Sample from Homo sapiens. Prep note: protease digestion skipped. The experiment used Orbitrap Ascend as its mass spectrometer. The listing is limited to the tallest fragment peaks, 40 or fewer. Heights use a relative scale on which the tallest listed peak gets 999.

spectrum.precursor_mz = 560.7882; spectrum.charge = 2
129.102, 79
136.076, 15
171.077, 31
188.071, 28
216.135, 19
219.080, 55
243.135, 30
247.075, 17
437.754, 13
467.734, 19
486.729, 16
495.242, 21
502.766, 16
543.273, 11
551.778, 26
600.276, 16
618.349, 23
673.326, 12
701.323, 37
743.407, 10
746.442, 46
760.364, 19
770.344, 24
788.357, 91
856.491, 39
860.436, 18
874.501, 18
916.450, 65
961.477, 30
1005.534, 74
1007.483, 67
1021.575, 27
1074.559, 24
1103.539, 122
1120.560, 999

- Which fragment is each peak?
  * 618.349 = y5
* 746.442 = y6 +K
* 874.501 = y7 +Q
* 437.754 = y7(2+)
* 1005.534 = y8 +M
* 247.075 = b2 +DM
* 860.436 = b7
* 495.242 = b8(2+) +E
* 243.135 = y2-H2O
* 856.491 = y7-H2O
* 486.729 = b8-NH3(2+)
* 219.080 = a2
* 551.778 = p-H2O(2+)

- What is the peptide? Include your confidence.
  DMQKKTQEL
Confidence: 99%